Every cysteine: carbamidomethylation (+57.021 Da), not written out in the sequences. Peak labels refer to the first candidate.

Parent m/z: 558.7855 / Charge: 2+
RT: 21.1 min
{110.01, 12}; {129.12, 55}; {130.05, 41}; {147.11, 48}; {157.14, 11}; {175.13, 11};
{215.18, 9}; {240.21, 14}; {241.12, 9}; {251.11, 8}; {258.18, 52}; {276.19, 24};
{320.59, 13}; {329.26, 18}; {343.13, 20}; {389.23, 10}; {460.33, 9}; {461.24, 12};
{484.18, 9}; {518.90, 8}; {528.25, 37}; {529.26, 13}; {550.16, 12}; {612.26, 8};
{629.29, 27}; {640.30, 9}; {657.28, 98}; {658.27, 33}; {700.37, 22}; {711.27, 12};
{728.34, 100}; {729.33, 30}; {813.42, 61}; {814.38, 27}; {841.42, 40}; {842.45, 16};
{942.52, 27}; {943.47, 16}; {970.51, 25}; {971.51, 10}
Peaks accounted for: 147.11 (y1 +K); 276.19 (y2 +E); 389.23 (y3 +L); 460.33 (y4 +A); 343.13 (b3 +RAD); 528.25 (b5 +AN); 657.28 (b6 +E); 329.26 (b6²⁺); 728.34 (b7 +A); 841.42 (b8 +L); 970.51 (b9 +E); 258.18 (y2-H2O); 640.30 (b6-NH3); 711.27 (b7-NH3); 129.12 (a1); 629.29 (a6); 700.37 (a7); 942.52 (y9-H2O or a9); 529.26 (b5 M+1); 658.27 (b6 M+1); 729.33 (b7 M+1); 842.45 (b8 M+1); 971.51 (b9 M+1)
Assignment: RADANEALEK
Chance of being right: 99%
Next best: none
Mods: none
Mass error: -0.6 ppm
Share of listed intensity explained: 73%
Bonds covered: 6 of 9
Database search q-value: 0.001
Neutral mass: 1115.556 Da
Order taken from the database: R1-D3, A4-N5

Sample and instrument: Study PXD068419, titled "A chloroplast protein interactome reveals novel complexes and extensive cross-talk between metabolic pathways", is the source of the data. The sample under study is from Chlamydomonas reinhardtii. Experimental condition: material: cells; genotype: expressing Venus-3xFLAG-tagged chloroplast protein; treatment: anti-FLAG affinity purification; medium: TP medium, air bubbling, 150 umol photons m-2 s-1 light; extract: FLAG pull-down eluate, in-gel tryptic digest. Enzyme used for proteolysis: trypsin. Measured on Orbitrap Fusion Lumos. MS2 resolution: low (0.5 m/z tolerance).